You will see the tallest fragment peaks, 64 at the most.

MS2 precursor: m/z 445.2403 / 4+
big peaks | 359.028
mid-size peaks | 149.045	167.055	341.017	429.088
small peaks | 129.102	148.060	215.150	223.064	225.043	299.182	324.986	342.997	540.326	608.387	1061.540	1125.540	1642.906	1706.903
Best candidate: AARLQISM(+15.99)C(+57.02)QKKAKE [90%]
Mods: oxidation on M8 and carbamidomethylation on C9; Calculated monoisotopic mass: 1776.9339 Da; Precursor error: -1.0 ppm; Source protein: Peptidyl-prolyl cis-trans isomerase FKBP5 (FKBP5, Q13451); Position in protein: 386-400; Species: Homo sapiens; Residues whose order the peaks leave open: A2-R3, L4-Q5, S7-K14
Peak identities:
m/z 148.06: y1
m/z 299.18: b3
m/z 540.33: b5
m/z 1061.54: y9-CH4SO
m/z 1125.54: y9
m/z 1642.91: y14-CH4SO
m/z 1706.90: y14

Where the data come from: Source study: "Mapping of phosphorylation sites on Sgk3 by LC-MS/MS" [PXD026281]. Biological source: Homo sapiens. Recorded for this sample: strain: HEK 293T cells (expression host); material: purified recombinant Sgk3 protein; extract: GluC digest. Protein digestion was performed with Glu-C. MS/MS acquired on Q Exactive. Multiply charged fragments may be listed at their singly charged m/z, since the data were charge-deconvoluted.